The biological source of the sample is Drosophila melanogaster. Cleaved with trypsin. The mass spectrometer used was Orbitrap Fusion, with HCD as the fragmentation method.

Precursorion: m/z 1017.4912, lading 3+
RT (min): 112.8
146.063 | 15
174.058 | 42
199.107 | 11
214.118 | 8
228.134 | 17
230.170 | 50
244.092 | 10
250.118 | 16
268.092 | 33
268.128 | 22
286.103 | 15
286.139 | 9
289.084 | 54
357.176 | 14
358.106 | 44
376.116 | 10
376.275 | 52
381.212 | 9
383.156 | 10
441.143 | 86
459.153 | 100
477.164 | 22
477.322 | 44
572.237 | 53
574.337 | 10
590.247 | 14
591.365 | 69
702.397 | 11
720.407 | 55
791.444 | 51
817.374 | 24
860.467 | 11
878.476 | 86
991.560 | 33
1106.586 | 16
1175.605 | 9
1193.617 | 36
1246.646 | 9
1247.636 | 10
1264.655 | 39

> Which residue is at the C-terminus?
K = lysine.

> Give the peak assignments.
376.275 y1 +K(tmt); 477.322 y2 +T; 591.365 y3 +N; 720.407 y4 +E; 791.444 y5 +A; 878.476 y6 +S; 991.560 y7 +L; 1106.586 y8 +D; 1193.617 y9 +S; 1264.655 y10 +A; 174.058 b1 +(ac)-M; 289.084 b2 +D; 376.116 b3 +S; 477.164 b4 +T; 590.247 b5 +L; 817.374 b7 +NI; 574.337 y3-NH3; 702.397 y4-H2O; 860.467 y6-H2O; 1175.605 y9-H2O; 1246.646 y10-H2O; 1247.636 y10-NH3; 358.106 b3-H2O; 459.153 b4-H2O; 572.237 b5-H2O; 146.063 a1; 199.107 int(PT); 214.118 int(NV); 228.134 int(LN); 244.092 int(EN); 268.128 int(PTS-H2O); 286.139 int(PTS); 357.176 int(NIE); 230.170 tag ion

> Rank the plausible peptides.
(ac)-MDSTLNIENVNDPTSIASDLSAENTK(tmt)
Chance of being right: 0.99
Alternatives: none